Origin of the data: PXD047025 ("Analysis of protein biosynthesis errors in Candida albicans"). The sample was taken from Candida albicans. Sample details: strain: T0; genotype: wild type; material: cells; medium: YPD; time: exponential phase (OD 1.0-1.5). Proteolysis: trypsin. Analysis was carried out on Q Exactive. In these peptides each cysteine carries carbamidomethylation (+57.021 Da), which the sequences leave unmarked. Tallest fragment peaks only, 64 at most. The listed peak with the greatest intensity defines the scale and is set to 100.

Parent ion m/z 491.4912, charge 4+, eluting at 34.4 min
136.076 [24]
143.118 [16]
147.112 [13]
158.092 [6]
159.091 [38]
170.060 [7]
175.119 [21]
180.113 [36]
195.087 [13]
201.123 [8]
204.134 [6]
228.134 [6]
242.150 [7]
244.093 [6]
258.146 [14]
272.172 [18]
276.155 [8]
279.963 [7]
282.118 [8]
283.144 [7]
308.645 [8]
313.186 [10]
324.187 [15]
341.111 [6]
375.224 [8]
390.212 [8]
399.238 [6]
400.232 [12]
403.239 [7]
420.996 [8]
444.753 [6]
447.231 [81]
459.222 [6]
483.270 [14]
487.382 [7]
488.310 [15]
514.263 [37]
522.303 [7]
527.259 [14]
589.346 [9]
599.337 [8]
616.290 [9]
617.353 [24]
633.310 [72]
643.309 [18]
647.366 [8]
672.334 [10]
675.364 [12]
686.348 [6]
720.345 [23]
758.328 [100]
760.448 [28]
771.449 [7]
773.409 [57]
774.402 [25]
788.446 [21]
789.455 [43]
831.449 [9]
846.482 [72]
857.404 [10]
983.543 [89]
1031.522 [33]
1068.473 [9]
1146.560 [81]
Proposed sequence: RKDQFLQDDPSWGQSR
Confidence: 0.99
Modified residues: none; Precursor mass error: +0.7 ppm; Matched intensity: 35%; Cleavages seen: 10 of 15; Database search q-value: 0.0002; Protein: Uncharacterized protein (CAALFM_CR01350CA, Q5A9E7); Location: 221-236; Species: Candida albicans; Observed mass: 1961.936 Da
Matched peaks:
136.076 [24] unassigned
143.118 [16] unassigned
147.112 [13] unassigned
158.092 [6] y1-NH3
159.091 [38] Imm-W
170.060 [7] unassigned
175.119 [21] y1
180.113 [36] unassigned
195.087 [13] unassigned
201.123 [8] unassigned
204.134 [6] unassigned
228.134 [6] unassigned
242.150 [7] unassigned
244.093 [6] unassigned
258.146 [14] unassigned
272.172 [18] unassigned
276.155 [8] unassigned
279.963 [7] unassigned
282.118 [8] unassigned
283.144 [7] unassigned
308.645 [8] y5-NH3(2+)
313.186 [10] unassigned
324.187 [15] unassigned
341.111 [6] unassigned
375.224 [8] unassigned
390.212 [8] y3
399.238 [6] unassigned
400.232 [12] b3
403.239 [7] unassigned
420.996 [8] unassigned
444.753 [6] unassigned
447.231 [81] y4
459.222 [6] unassigned
483.270 [14] unassigned
487.382 [7] unassigned
488.310 [15] unassigned
514.263 [37] unassigned
522.303 [7] unassigned
527.259 [14] unassigned
589.346 [9] unassigned
599.337 [8] unassigned
616.290 [9] y5-NH3
617.353 [24] unassigned
633.310 [72] y5
643.309 [18] unassigned
647.366 [8] a5
672.334 [10] unassigned
675.364 [12] b5
686.348 [6] unassigned
720.345 [23] y6
758.328 [100] unassigned
760.448 [28] a6
771.449 [7] unassigned
773.409 [57] unassigned
774.402 [25] unassigned
788.446 [21] b6
789.455 [43] unassigned
831.449 [9] unassigned
846.482 [72] unassigned
857.404 [10] unassigned
983.543 [89] unassigned
1031.522 [33] b8
1068.473 [9] unassigned
1146.560 [81] b9
Probably mixed in: RLEDEDVELVEK/3 at m/z 491.92, with y1 147.112, y2 276.155, y3 375.224, b3 399.238, y4 488.310, b4 514.263, y5 617.353, b5 643.309, y7 831.449, b7 857.404